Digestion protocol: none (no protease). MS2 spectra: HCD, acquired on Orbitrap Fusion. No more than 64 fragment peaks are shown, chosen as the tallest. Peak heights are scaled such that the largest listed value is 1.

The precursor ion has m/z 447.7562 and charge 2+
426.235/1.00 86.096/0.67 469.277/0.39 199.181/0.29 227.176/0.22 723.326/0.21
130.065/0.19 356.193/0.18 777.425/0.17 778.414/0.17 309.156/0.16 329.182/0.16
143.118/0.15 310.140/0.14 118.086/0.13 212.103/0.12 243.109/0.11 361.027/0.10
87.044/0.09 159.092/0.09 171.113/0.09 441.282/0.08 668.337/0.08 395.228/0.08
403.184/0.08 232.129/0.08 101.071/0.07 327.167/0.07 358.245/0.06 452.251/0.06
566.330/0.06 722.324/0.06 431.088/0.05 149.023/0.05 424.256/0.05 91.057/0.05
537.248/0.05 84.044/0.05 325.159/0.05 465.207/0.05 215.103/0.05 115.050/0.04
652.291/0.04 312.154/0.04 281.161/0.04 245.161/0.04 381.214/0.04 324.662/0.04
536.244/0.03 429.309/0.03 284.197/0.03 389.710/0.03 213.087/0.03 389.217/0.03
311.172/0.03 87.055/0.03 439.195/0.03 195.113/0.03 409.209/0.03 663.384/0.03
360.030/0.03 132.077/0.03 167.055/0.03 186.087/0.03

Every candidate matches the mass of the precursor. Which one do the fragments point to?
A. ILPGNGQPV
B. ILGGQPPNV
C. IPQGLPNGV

Choose B, ILGGQPPNV. b and y ions that find a matching peak: 4 for A, 11 for B and 2 for C.

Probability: 0.99
Marked peaks:
84.044,imm. Q-17
86.096,imm. L/I
87.055,imm. N
101.071,imm. Q
115.050,int(GG)
118.086,y1
143.118,int(LG-28)
171.113,int(LG)
186.087,int(GQ)
195.113,int(PP)
199.181,a2
212.103,int(PN)
215.103,y2-17
227.176,b2
232.129,y2
243.109,int(GGQ)
284.197,b3
309.156,int(PPN)
311.172,y3-18
312.154,y3-17
329.182,y3
356.193,int(LGGQ)
409.209,y4-17
426.235,y4
441.282,a5
452.251,b5-17
469.277,b5
566.330,b6
663.384,b7
668.337,y7
777.425,b8